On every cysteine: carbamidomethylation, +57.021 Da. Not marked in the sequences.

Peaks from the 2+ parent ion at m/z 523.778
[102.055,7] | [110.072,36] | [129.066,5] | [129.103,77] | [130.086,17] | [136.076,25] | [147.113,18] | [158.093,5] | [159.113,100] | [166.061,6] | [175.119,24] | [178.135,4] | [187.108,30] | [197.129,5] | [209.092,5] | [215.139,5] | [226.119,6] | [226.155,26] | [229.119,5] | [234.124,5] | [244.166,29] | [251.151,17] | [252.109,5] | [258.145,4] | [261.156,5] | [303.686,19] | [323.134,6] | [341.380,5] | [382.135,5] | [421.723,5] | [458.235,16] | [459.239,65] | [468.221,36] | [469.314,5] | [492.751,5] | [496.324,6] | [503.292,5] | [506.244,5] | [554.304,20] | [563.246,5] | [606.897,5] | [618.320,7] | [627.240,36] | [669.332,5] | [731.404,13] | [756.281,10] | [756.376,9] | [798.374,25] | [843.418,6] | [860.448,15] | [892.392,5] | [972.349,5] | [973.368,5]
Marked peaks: a_2 at 159.113, y_1-H2O at 129.103, b_2 at 187.108, y_1 at 147.113, y_1-NH3 at 130.086, y_7 at 860.448, y_6 at 731.404, imm. E at 102.055, y_5 at 618.320, y_7-NH3 at 843.418, y_4 at 503.292, y_7-H2O^2 at 421.723, y_2 at 261.156
Peptide call: SVEIDNKNK 99%
PTMs: none | Molecular formula: C43H75N13O17 | Monoisotopic mass: 1045.5404 Da | Protein match: ATP-dependent zinc metalloprotease YME1L1 (YME1L1, Q96TA2) | Residues: 585-593 | Species: Homo sapiens

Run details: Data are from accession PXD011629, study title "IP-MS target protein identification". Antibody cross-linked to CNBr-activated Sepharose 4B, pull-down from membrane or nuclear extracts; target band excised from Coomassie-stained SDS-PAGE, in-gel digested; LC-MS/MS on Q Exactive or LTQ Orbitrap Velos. Conditions of this sample: material: SDS-PAGE gel band of immunoprecipitate; treatment: immunoprecipitation with monoclonal antibody; extract: antibody pull-down, in-gel digest. Protease used: trypsin. Note that fragmentation was by HCD.